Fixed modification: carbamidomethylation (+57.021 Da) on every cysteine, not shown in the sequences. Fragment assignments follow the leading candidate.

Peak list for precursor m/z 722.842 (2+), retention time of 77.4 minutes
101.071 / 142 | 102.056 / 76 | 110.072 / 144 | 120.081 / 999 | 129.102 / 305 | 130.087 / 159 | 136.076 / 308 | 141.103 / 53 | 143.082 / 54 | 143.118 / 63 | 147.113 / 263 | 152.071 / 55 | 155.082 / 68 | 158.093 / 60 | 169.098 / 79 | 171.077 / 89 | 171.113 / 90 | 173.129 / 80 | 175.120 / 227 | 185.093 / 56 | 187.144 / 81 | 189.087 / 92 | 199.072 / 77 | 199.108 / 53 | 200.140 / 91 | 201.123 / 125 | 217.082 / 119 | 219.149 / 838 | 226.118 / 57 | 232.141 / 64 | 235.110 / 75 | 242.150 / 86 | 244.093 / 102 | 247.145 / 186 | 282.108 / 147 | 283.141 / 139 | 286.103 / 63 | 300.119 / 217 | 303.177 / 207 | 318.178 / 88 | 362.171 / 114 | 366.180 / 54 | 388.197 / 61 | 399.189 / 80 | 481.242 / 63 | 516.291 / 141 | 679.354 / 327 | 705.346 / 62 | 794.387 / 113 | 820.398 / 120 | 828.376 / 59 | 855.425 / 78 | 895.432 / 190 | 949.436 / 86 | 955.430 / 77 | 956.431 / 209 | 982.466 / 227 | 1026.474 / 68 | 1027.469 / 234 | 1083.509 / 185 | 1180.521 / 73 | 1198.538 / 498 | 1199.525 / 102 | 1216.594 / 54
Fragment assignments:
y1 175.120
y2 232.141
y5 516.291
y6 679.354
y7 794.387
y8 895.432
y9 982.466
y10 1083.509
y11 1198.538
b2 247.145
b3 362.171
y1-NH3 158.093
y11-H2O 1180.521
a2 219.149
int IG-CO 143.118
int TS-H2O 171.077
int IG 171.113
int TS 189.087
int DT-H2O 199.072
int DT 217.082
imm. F 120.081
imm. Y 136.076
Rank 1: FVDTSTDYGNIGR
Match confidence: 99%
Next best: none
Modified residues: none; Formula: C62H93N17O23; Calculated mass: 1443.6630 Da; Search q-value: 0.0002; Source protein: MARVEL domain-containing protein (C39H7.4, Q18550); Residues: 113-125; Species: Caenorhabditis elegans; Stretches of unproven order: F1-V2, G9-I11

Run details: Species listed for the study: Caenorhabditis elegans and Homo sapiens. enzyme=trypsin. Acquisition: HCD on Q Exactive HF.